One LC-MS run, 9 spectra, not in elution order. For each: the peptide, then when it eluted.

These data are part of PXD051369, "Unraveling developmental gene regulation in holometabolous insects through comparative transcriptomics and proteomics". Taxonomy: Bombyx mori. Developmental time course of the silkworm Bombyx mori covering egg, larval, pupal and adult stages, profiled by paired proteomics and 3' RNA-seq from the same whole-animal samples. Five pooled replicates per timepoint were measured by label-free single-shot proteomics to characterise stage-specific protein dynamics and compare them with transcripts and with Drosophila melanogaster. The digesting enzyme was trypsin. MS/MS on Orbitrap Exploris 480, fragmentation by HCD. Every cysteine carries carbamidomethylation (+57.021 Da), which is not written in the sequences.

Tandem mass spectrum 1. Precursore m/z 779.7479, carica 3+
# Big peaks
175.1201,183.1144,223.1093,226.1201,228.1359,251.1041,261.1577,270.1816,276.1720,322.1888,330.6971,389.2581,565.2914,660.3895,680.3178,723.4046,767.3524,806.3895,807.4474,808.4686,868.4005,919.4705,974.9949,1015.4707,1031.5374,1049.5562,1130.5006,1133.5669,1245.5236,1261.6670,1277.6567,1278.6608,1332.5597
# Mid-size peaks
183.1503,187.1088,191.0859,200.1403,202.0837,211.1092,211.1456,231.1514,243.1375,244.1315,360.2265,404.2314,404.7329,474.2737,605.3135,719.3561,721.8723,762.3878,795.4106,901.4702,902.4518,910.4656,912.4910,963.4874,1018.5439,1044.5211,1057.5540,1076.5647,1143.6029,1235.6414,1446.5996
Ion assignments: 244.1315 is y2-NH3; 261.1577 is y2; 276.1720 is b2; 360.2265 is y3; 389.2581 is b3; 474.2737 is y4; 605.3135 is y5; 719.3561 is y6; 806.3895 is y7; 901.4702 is y8-H2O; 902.4518 is y8-NH3; 910.4656 is y16++; 919.4705 is y8; 963.4874 is b8; 974.9949 is y17++; 1018.5439 is y9; 1031.5374 is y18++; 1076.5647 is b9; 1133.5669 is y10; 1261.6670 is y11
Plausible peptides:
1. FKIETETNLKDVLSNMNVNK (0.99)
Probable second peptide in the scan: LNSDDFTSDGWFR/2 at m/z 780.35, with 175.1201 is y1; 228.1359 is b2; 322.1888 is y2; 565.2914 is y4; 680.3178 is y5; 767.3524 is y6; 868.4005 is y7; 1015.4707 is y8; 1130.5006 is y9; 1245.5236 is y10; 1332.5597 is y11; 1446.5996 is y12
tR = 97.0 min

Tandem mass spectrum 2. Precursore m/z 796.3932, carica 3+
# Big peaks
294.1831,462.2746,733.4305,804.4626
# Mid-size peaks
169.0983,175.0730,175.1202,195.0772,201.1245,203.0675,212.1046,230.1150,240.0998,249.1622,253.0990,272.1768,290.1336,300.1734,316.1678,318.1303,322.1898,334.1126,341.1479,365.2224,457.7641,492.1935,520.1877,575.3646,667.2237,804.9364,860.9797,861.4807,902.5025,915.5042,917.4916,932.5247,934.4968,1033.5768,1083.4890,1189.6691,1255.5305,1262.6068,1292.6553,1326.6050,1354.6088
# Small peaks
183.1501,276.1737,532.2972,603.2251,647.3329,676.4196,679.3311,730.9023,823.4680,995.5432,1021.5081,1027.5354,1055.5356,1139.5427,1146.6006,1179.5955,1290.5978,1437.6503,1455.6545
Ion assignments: 169.0983 is internal PA; 175.0730 is a2; 201.1245 is internal VT; 203.0675 is b2; 212.1046 is internal TQ-H2O; 230.1150 is internal TQ; 276.1737 is y2-H2O; 290.1336 is internal MW-CO; 294.1831 is y2; 316.1678 is internal PAF; 318.1303 is internal MW; 334.1126 is b3; 365.2224 is y3; 457.7641 is y9-H2O++; 462.2746 is y4; 492.1935 is a4; 520.1877 is b4; 575.3646 is y5; 603.2251 is b5-CH4SO; 667.2237 is b5; 676.4196 is y6; 730.9023 is y14++; 733.4305 is y7; 804.4626 is y8; 860.9797 is y16++; 861.4807 is y16++ isotope; 902.5025 is y17-CH4SO++; 915.5042 is y9-NH3; 932.5247 is y9; 934.4968 is y17++; 995.5432 is y18-CH4SO++; 1027.5354 is y18++; 1033.5768 is y10; 1083.4890 is b8; 1189.6691 is y12; 1255.5305 is b10; 1290.5978 is b11-CH4SO; 1326.6050 is a11; 1354.6088 is b11; 1437.6503 is b12-H2O; 1455.6545 is b12
Plausible peptides:
1. SDMWM[Oxidation]IFRDGVTQAGTLPAFK (0.99)
tR = 111.2 min

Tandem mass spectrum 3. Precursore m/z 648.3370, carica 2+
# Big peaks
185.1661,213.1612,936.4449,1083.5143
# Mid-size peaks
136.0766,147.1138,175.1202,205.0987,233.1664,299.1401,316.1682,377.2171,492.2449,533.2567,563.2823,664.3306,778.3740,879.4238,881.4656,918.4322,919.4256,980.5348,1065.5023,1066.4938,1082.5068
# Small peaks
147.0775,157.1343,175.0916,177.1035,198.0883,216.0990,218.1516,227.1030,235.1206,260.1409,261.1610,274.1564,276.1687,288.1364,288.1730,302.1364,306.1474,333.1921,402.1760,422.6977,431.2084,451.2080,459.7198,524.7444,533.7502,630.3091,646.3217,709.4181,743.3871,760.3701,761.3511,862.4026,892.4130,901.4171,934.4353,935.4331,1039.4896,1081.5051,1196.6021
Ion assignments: 175.1202 is y1; 177.1035 is internal FG-CO; 185.1661 is a2; 198.0883 is internal TN-H2O; 205.0987 is internal FG; 213.1612 is b2; 216.0990 is internal TN; 233.1664 is internal IF-CO; 261.1610 is internal IF; 276.1687 is y2; 288.1364 is internal FGT-H2O; 306.1474 is internal FGT; 377.2171 is y3; 431.2084 is y8-H2O++; 459.7198 is y9-H2O++; 492.2449 is y4; 533.2567 is y10-H2O++; 533.7502 is y10-NH3++; 563.2823 is y5; 646.3217 is y6-H2O; 664.3306 is y6; 760.3701 is y7-H2O; 761.3511 is y7-NH3; 778.3740 is y7; 862.4026 is y8-NH3; 879.4238 is y8; 918.4322 is y9-H2O; 919.4256 is y9-NH3; 936.4449 is y9; 1065.5023 is y10-H2O; 1066.4938 is y10-NH3; 1083.5143 is y10; 1196.6021 is y11
Plausible peptides:
1. VIFGTNTADTTR (0.99)
tR = 59.9 min

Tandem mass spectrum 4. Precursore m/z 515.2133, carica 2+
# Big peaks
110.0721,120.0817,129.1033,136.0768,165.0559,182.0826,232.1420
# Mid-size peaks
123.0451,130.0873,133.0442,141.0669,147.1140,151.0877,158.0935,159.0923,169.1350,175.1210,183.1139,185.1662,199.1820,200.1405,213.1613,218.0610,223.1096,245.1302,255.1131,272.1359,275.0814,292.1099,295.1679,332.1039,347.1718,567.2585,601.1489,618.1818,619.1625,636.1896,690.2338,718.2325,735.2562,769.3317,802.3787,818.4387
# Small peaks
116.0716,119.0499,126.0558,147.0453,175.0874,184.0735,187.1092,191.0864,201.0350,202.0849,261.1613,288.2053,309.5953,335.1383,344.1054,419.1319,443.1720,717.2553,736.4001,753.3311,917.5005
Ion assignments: 133.0442 is imm. C(cam); 136.0768 is imm. Y; 182.0826 is y1; 218.0610 is b2; 275.0814 is b3; 295.1679 is y2; 332.1039 is internal GCN; 618.1818 is b6-H2O; 619.1625 is b6-NH3; 636.1896 is b6; 717.2553 is b7-H2O; 718.2325 is b7-NH3; 735.2562 is b7
Plausible peptides:
1. GCGCNSVIY (0.99)
tR = 56.6 min

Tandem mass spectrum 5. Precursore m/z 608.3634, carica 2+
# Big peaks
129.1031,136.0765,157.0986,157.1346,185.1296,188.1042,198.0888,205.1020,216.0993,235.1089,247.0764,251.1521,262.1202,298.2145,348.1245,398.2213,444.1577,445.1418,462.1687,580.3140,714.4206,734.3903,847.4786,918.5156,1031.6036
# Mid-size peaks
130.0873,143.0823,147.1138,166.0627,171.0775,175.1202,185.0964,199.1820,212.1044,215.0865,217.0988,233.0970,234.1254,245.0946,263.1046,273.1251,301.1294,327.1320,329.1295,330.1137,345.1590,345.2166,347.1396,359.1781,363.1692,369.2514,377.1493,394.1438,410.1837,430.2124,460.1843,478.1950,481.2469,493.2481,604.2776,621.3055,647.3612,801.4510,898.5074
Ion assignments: 129.1031 is y1-H2O; 130.0873 is y1-NH3; 147.1138 is y1; 157.1346 is a2; 185.1296 is b2; 298.2145 is b3; 329.1295 is internal NTM-H2O; 347.1396 is internal NTM; 369.2514 is b4; 493.2481 is y4; 604.2776 is y5-NH3; 621.3055 is y5; 734.3903 is y6; 847.4786 is y7; 918.5156 is y8; 1031.6036 is y9
Plausible peptides:
1. AILALLQNTMK (0.99)
tR = 106.4 min

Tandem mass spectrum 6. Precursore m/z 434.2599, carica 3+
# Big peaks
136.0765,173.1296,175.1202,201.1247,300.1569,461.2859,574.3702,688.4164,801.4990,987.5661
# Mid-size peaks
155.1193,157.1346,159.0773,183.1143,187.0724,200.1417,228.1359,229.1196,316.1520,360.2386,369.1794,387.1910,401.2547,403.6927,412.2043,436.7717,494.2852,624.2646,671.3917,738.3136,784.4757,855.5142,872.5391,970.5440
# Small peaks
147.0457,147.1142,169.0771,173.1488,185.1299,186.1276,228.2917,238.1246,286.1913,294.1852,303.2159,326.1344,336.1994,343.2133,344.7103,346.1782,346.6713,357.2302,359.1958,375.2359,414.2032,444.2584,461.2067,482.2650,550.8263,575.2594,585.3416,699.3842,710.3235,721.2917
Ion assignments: 157.1346 is internal AL-CO; 159.0773 is internal TG; 173.1296 is a2; 175.1202 is y1; 183.1143 is b2-H2O; 185.1299 is internal AL; 187.0724 is internal DA; 200.1417 is internal LN-CO; 201.1247 is b2; 228.1359 is internal LN; 229.1196 is internal ID; 286.1913 is y2-NH3; 300.1569 is internal IDA; 303.2159 is y2; 316.1520 is internal SID; 336.1994 is y6-NH3++; 343.2133 is y3-NH3; 344.7103 is y6++; 360.2386 is y3; 387.1910 is internal SIDA; 401.2547 is y7++; 414.2032 is internal DALN; 436.7717 is y8++; 444.2584 is y4-NH3; 461.2859 is y4; 482.2650 is b5-H2O; 494.2852 is y9++; 550.8263 is y10++; 574.3702 is y5; 585.3416 is y11-H2O++; 671.3917 is y6-NH3; 688.4164 is y6; 784.4757 is y7-NH3; 801.4990 is y7; 855.5142 is y8-NH3; 872.5391 is y8; 970.5440 is y9-NH3; 987.5661 is y9
Plausible peptides:
1. LSIDALNLTGKR (0.99)
tR = 83.2 min

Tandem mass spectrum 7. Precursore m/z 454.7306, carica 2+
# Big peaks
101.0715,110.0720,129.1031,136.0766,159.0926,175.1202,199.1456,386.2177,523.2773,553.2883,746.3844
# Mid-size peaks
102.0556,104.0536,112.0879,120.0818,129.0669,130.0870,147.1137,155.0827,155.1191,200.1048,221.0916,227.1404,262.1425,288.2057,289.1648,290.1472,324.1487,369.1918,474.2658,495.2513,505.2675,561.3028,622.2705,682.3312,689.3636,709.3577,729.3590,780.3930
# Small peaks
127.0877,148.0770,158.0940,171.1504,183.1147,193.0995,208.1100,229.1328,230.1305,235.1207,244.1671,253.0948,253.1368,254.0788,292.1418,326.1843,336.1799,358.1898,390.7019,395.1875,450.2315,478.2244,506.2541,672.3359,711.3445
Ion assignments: 101.0715 is a2; 110.0720 is imm. H; 112.0879 is imm. R-NH3; 127.0877 is internal PG-CO; 129.0669 is b2; 155.0827 is internal PG; 158.0940 is y1-NH3; 159.0926 is imm. W; 175.1202 is y1; 200.1048 is b3; 235.1207 is internal HP; 262.1425 is y5++; 289.1648 is y3; 292.1418 is internal HPG; 324.1487 is internal WH; 369.1918 is y4-NH3; 386.2177 is y4; 390.7019 is y7++; 395.1875 is internal AWH; 478.2244 is internal WHPG; 506.2541 is y5-NH3; 523.2773 is y5; 709.3577 is y6; 780.3930 is y7
Plausible peptides:
1. GAAWHPGGR (0.99)
tR = 29.3 min

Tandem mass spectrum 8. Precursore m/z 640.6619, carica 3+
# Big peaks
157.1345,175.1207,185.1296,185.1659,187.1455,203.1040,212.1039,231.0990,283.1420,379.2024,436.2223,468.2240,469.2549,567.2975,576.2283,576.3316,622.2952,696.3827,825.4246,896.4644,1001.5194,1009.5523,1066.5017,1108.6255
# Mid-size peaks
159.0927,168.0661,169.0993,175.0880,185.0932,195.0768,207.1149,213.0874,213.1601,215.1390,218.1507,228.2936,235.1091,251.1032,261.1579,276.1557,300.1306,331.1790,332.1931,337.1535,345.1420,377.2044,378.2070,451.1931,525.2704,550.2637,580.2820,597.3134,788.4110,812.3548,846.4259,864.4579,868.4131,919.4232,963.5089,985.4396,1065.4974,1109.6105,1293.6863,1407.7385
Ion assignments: 157.1345 is internal IA-CO; 169.0993 is internal PA; 185.1296 is internal IA; 185.1659 is internal VI-CO; 203.1040 is a2; 212.1039 is internal NP; 213.0874 is b2-H2O; 213.1601 is internal VI; 231.0990 is b2; 261.1579 is y2; 283.1420 is internal NPA; 300.1306 is internal NGQ; 332.1931 is y3; 345.1420 is b3; 468.2240 is internal PANGQ; 469.2549 is y4; 580.2820 is y5-NH3; 597.3134 is y5; 696.3827 is y6; 788.4110 is y15++; 812.3548 is b8; 825.4246 is y7; 896.4644 is y8; 1009.5523 is y9; 1108.6255 is y10; 1293.6863 is y12; 1407.7385 is y13
Plausible peptides:
1. TENPANGQVIAEVQHANK (0.99)
tR = 57.9 min

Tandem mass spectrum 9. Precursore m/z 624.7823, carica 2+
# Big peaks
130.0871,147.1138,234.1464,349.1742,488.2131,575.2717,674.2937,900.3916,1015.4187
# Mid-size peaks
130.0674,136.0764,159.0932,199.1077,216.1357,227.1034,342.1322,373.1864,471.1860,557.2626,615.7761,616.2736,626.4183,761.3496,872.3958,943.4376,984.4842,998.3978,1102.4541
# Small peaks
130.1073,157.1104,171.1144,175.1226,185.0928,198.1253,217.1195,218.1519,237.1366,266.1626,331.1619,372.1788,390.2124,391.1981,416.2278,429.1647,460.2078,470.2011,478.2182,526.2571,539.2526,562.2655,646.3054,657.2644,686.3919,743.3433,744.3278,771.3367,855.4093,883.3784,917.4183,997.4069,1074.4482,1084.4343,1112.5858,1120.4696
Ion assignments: 130.0871 is y1-NH3; 147.1138 is y1; 159.0932 is imm. W; 199.1077 is internal PE-CO; 216.1357 is y2-H2O; 217.1195 is y2-NH3; 227.1034 is internal PE; 234.1464 is y2; 331.1619 is y3-H2O; 342.1322 is internal PED; 349.1742 is y3; 373.1864 is b3; 429.1647 is internal PEDS; 460.2078 is y4-H2O; 470.2011 is b4-H2O; 471.1860 is b4-NH3; 478.2182 is y4; 488.2131 is b4; 557.2626 is y5-H2O; 575.2717 is y5; 615.7761 is prec-H2O++; 616.2736 is prec-NH3++; 657.2644 is b5-NH3; 674.2937 is b5; 743.3433 is y6-H2O; 744.3278 is y6-NH3; 761.3496 is y6; 872.3958 is a7; 900.3916 is b7; 997.4069 is b8-H2O; 998.3978 is b8-NH3; 1015.4187 is b8; 1074.4482 is y9-H2O; 1084.4343 is b9-H2O; 1102.4541 is b9
Plausible peptides:
1. RSEDWPEDSK (0.99)
tR = 32.3 min